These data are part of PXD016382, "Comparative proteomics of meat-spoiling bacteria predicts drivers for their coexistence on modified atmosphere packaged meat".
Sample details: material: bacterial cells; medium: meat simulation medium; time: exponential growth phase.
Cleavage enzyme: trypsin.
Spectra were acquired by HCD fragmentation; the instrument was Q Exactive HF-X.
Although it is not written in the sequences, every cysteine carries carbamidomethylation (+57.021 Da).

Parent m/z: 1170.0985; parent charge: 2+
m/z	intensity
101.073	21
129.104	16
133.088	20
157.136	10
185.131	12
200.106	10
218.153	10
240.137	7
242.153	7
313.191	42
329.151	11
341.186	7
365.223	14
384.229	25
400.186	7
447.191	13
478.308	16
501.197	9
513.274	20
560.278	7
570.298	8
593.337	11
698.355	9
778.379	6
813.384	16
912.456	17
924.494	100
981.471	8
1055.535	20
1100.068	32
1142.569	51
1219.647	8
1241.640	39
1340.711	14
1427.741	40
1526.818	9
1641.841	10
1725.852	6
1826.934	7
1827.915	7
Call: ALQAEGQDVSVVSMPSFDLFAK, high
Modified residues: none; Elemental formula: C104H163N25O34S; Monoisotopic mass: 2338.1515 Da; Mass error: +13.2 ppm; Bonds covered: 17 of 21; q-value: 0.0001; Source protein: Transketolase (tkt, A0AAW9JZU0); Species: Carnobacterium maltaromaticum; Precursor neutral mass: 2338.182 Da; Stretches of unproven order: A1-L2, P15-F17, A21-K22
Peak labels:
- 218.15: y2
- 365.22: y3
- 478.31: y4
- 593.34: y5
- 924.49: y8
- 1055.54: y9
- 1142.57: y10
- 1241.64: y11
- 1340.71: y12
- 1427.74: y13
- 1526.82: y14
- 1641.84: y15
- 1826.93: y17
- 185.13: b2
- 313.19: b3
- 384.23: b4
- 513.27: b5
- 570.30: b6
- 698.36: b7
- 813.38: b8
- 912.46: b9
- 129.10: y1-18
- 981.47: b10-18
- 157.14: a2
- 200.11: QA internal
- 242.15: LQ internal
- 329.15: QAE internal
- 400.19: GQDV internal
- 447.19: PSFD internal
- 560.28: PSFDL internal
- 101.07: imm(Q)